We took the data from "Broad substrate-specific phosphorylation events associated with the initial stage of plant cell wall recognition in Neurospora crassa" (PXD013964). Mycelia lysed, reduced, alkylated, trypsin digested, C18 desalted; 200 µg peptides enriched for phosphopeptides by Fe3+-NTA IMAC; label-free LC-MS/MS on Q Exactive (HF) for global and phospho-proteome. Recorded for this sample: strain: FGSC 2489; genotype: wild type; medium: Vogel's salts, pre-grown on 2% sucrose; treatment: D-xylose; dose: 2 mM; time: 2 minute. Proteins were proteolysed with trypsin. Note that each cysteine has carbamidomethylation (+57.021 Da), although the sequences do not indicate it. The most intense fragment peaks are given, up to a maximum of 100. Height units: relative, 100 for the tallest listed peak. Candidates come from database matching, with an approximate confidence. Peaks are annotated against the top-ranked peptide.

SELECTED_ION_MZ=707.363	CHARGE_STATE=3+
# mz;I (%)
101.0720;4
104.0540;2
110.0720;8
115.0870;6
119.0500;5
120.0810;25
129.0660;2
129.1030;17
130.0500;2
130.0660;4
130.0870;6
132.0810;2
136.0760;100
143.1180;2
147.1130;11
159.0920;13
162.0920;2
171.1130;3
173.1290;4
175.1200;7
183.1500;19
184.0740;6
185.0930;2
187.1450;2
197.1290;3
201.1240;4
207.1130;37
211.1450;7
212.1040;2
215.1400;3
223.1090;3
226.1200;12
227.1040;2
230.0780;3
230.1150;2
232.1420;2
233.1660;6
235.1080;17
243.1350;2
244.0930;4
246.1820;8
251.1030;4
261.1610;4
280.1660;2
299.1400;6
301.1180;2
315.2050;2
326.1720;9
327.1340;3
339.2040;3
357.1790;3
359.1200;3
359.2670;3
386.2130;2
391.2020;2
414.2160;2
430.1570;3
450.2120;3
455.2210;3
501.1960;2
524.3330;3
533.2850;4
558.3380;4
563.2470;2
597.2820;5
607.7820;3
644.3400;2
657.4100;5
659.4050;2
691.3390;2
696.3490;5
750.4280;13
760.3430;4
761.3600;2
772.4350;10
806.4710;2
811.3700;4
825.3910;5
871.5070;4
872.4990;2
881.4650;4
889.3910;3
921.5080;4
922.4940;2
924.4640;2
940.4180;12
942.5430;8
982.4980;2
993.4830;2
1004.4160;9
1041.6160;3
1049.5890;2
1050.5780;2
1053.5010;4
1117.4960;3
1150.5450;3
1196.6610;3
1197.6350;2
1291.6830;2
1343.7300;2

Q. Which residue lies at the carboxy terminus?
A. Lysine, written K.

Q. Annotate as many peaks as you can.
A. 147.1130 -> y1 +K, 246.1820 -> y2 +V, 359.2670 -> y3 +I, 659.4050 -> y6 +SNV, 806.4710 -> y7 +F, 921.5080 -> y8 +D, 1049.5890 -> y9 +K, 1196.6610 -> y10 +F, 1343.7300 -> y11 +F, 235.1080 -> b2 +YA, 129.1030 -> y1-H2O, 130.0870 -> y1-NH3, 207.1130 -> a2, 357.1790 -> int NEL, 359.1200 -> int DNE, 430.1570 -> int ADNE, 120.0810 -> imm. F, 136.0760 -> imm. Y

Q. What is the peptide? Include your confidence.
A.
- YAADNELFFKDFSNVIVK (confidence 99%)

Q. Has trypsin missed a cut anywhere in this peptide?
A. No cut occurred after K10, so the count is 1.

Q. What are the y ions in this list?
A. y1, y2, y3, y6, y7, y8, y9, y10 and y11.